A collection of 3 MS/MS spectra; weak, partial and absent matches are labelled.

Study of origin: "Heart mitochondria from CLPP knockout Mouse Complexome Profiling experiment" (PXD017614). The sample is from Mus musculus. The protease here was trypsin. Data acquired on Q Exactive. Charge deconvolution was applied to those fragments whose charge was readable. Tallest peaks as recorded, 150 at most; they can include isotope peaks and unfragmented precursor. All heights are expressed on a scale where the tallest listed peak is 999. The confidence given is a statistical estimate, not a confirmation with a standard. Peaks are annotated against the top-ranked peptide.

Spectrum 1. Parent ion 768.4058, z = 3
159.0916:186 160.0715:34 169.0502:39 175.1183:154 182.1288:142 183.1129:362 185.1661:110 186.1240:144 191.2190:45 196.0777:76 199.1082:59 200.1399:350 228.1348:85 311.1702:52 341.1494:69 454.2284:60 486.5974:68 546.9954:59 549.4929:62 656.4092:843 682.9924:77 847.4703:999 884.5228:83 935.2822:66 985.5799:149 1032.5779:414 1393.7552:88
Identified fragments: y1 +R 175.1183, y7 847.4703, y9 +GK 1032.5779, y12 +DFV 1393.7552, b2 +QV 228.1348, b3-H2O 311.1702, a2 200.1399, int GK 186.1240, int TP 199.1082, int PENL 454.2284
Best candidate: QVTPENLQDFVGKPVFTVER (confidence 0.90)
Elemental formula: C104H163N27O32
Calculated mass: 2302.1957 Da
Share of listed intensity explained: 49%
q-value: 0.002
Taxon: Mus musculus

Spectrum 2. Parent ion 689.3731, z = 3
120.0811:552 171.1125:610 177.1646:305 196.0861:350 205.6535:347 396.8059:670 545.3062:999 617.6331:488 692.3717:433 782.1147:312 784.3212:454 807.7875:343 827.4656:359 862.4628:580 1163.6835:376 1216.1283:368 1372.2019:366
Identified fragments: y14^2 862.4628, b2 +LG 171.1125
Best candidate: LGGLTARWAWDQHLGRAR isolated at M+2 (confidence 0.60)

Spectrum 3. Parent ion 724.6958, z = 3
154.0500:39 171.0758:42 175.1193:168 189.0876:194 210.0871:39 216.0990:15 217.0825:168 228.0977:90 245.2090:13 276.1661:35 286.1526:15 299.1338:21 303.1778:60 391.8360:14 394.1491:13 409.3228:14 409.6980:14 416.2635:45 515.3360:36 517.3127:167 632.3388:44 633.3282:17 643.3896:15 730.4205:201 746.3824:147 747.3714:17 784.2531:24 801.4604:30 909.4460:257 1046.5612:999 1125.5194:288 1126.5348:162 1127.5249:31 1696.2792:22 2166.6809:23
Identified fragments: nothing assigned
Best candidate: no confident match